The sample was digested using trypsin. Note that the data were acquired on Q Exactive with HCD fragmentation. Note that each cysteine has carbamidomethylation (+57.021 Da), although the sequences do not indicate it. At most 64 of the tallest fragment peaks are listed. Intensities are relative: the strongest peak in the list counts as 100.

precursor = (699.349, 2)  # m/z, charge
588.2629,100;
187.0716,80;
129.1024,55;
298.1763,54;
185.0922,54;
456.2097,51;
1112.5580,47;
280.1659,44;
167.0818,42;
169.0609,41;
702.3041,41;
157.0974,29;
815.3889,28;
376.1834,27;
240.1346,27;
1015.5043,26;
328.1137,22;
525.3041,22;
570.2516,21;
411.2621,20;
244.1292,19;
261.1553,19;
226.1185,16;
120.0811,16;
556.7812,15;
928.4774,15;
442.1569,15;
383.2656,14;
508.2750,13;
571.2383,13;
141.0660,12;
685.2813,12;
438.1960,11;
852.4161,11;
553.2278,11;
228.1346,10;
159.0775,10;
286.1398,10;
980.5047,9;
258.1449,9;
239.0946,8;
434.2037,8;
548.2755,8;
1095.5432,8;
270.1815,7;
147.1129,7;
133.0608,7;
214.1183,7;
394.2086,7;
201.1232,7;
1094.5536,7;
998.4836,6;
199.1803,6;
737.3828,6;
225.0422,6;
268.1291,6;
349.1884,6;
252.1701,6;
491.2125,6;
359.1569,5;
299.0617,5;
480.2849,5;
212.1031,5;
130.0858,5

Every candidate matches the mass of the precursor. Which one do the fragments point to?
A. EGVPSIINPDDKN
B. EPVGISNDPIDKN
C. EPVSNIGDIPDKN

Final answer: A, EGVPSIINPDDKN.

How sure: 0.99
Explained peaks: 129.1024 is internal GV-CO | 133.0608 is y1 | 157.0974 is internal GV | 159.0775 is a2 | 167.0818 is internal PS-H2O | 169.0609 is b2-H2O | 185.0922 is internal PS | 187.0716 is b2 | 201.1232 is internal SI | 212.1031 is internal NP | 228.1346 is internal IN | 244.1292 is y2-NH3 | 258.1449 is a3 | 261.1553 is y2 | 268.1291 is b3-H2O | 280.1659 is internal PSI-H2O | 286.1398 is b3 | 298.1763 is internal PSI | 328.1137 is internal PDD | 359.1569 is y3-NH3 | 376.1834 is y3 | 411.2621 is internal PSII | 442.1569 is internal NPDD | 456.2097 is internal PDDK | 491.2125 is y4 | 525.3041 is internal PSIIN | 556.7812 is y10++ | 570.2516 is y5-H2O | 571.2383 is y5-NH3 | 588.2629 is y5 | 685.2813 is y6-NH3 | 702.3041 is y6 | 815.3889 is y7 | 928.4774 is y8 | 998.4836 is y9-NH3 | 1015.5043 is y9 | 1094.5536 is y10-H2O | 1112.5580 is y10